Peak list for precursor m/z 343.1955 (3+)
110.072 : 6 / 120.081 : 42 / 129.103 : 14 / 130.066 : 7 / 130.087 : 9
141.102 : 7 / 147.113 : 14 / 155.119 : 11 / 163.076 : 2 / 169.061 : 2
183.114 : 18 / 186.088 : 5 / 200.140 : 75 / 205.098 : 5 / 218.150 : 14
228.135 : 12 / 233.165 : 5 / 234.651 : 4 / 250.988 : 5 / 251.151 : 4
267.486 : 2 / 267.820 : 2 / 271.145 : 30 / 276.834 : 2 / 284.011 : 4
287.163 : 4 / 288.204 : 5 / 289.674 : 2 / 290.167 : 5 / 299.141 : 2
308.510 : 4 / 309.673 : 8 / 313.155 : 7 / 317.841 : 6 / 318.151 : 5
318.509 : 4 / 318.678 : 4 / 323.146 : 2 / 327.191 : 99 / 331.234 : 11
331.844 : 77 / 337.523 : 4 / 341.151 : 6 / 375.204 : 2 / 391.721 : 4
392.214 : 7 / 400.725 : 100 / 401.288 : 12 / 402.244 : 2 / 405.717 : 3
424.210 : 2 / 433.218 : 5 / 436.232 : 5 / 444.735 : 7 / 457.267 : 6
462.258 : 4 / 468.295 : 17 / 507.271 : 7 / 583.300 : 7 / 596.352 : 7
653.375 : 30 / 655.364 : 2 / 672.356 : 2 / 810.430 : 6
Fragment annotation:
147.113: y_1
218.150: y_2
331.234: y_3
468.295: y_4
234.651: y_4^2
596.352: y_5
653.375: y_6
327.191: y_6^2
400.725: y_7^2
267.486: y_7^3
457.267: y_8^2
228.135: b_2
375.204: b_3
810.430: b_7
405.717: b_7^2
129.103: y_1-H2O
130.087: y_1-NH3
290.167: y_5-NH3^2
318.678: y_6-NH3^2
392.214: y_7-NH3^2
200.140: a_2
337.523: parent-NH3^3
186.088: int. GQ
205.098: int. FG
251.151: int. HL
323.146: int. GQH
436.232: int. GQHL
110.072: immonium H
120.081: immonium F
Sequence: NLFGQHLAK
Probability correct: 0.99
Modified residues: none
Error: +3.5 ppm
Bond coverage: 8 of 8
Protein match: Torsin-1A (TOR1A, O14656)
Position in protein: 68-76
Protein's organism: Homo sapiens
Neutral mass: 1026.565 Da
Order not shown by the fragments: none

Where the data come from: Taxonomy: Homo sapiens. Fragmentation technique: HCD.